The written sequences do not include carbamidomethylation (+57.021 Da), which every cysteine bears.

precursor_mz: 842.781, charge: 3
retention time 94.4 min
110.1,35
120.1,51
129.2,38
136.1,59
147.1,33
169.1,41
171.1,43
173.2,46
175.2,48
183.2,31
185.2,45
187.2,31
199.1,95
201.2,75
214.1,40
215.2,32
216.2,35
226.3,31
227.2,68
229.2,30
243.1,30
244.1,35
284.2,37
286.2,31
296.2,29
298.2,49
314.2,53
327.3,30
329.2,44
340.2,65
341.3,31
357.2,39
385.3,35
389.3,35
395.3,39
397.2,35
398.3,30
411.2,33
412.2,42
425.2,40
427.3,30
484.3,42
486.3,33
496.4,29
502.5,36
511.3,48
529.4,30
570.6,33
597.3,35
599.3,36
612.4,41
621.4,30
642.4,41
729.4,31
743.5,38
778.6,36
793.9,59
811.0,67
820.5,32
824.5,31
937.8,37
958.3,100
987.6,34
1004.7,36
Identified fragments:
- 110.1: imm. H
- 175.2: y1
- 214.1: b2
- 425.2: y3
- 820.5: y6
- 1004.7: y8
Proposed peptide: VNPELVEVLDVDSLAIHEEHLR
Est. probability: 90%
Alternatives: none
Chemical formula: C111H180N30O37
Intensity explained: 9%
Backbone bonds with an ion: 5 of 21

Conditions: The origin of the sample is Salmonella phage SPN3US. Recorded for this sample: material: cells; medium: M9CA medium with glucose. The digesting enzyme was trypsin. What were the spectra measured on? Orbitrap Fusion Lumos. Expect fragment mass errors of up to 0.5 m/z.